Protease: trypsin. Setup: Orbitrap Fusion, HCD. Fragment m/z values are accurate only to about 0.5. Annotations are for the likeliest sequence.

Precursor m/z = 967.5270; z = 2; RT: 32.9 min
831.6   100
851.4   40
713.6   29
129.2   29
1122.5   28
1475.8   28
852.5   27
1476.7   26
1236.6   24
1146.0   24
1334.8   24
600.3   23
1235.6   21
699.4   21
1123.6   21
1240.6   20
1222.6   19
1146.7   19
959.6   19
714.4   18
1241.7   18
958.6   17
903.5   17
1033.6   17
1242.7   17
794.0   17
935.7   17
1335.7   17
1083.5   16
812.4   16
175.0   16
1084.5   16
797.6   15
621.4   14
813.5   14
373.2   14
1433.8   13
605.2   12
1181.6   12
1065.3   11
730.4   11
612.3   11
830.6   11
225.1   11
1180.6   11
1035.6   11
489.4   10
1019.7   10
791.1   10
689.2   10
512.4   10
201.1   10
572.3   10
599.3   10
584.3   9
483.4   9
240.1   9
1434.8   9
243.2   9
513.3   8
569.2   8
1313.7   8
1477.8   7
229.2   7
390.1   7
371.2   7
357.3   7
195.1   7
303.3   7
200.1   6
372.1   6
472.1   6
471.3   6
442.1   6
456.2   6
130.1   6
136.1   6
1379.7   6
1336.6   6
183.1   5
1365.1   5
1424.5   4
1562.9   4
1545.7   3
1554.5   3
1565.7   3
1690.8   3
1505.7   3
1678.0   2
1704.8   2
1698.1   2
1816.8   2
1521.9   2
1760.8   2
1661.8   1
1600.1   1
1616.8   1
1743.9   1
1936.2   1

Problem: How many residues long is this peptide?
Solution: 19 amino acid residues.

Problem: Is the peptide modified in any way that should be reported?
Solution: No.

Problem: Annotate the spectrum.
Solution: 175.0 (y_1); 303.3 (y_3); 390.1 (y_4); 489.4 (y_5); 851.4 (y_8); 1035.6 (y_10); 1122.5 (y_11); 1235.6 (y_12); 1334.8 (y_13); 1433.8 (y_14); 903.5 (y_18²⁺); 600.3 (b_6); 699.4 (b_7); 812.4 (b_8); 1083.5 (b_11); 1180.6 (b_12); 229.2 (y_2-NH3); 471.3 (y_5-H2O); 472.1 (y_5-NH3); 599.3 (y_6-H2O); 240.1 (b_2-H2O); 572.3 (a_6); 373.2 (b_3 or y_4-NH3); 958.6 (precursor-H2O²⁺); 852.5 (y_8 M+1); 1123.6 (y_11 M+1); 1335.7 (y_13 M+1); 1434.8 (y_14 M+1)

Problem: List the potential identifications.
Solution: {"KEDGAVVISALPHQVSGAR": "confident, 99%"}

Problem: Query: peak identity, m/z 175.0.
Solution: m/z 175.0 corresponds to y_1, i.e. the last residue (R), charge 1+.

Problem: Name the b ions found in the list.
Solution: b6, b7, b8, b11 and b12.

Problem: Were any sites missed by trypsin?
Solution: The sequence shows 1: after K1.